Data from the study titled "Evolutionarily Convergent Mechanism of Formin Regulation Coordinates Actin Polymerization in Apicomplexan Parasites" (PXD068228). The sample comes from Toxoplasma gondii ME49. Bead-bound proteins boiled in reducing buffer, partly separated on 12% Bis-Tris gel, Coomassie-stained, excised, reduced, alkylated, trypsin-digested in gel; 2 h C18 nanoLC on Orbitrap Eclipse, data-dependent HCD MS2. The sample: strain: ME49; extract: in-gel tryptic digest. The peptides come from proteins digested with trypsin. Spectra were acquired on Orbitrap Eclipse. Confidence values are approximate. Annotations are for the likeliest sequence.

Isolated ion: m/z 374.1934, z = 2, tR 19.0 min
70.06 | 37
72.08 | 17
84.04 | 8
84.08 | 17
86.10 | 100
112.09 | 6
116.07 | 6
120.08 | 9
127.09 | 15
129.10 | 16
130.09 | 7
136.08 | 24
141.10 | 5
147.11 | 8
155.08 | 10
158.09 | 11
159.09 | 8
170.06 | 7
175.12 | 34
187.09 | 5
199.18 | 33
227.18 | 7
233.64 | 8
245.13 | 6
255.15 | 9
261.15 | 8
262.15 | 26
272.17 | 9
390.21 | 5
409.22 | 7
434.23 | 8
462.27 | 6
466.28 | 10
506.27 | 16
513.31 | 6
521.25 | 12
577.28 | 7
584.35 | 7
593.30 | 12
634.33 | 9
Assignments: 70.06 [imm P], 112.09 [imm R-NH3], 120.08 [imm F], 127.09 [a2], 155.08 [b2], 158.09 [y1-NH3], 175.12 [y1], 245.13 [y2-NH3], 262.15 [y2], 409.22 [y3], 506.27 [y4], 593.30 [y5]
Candidate: GPSPFSR [99%]
Chemical formula: C33H50N10O10
Calculated mass: 746.3711 Da
Precursor mass error: +1.5 ppm
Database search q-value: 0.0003
Species: Toxoplasma gondii
Neutral mass: 746.372 Da
Residues the ladder does not order: G1-P2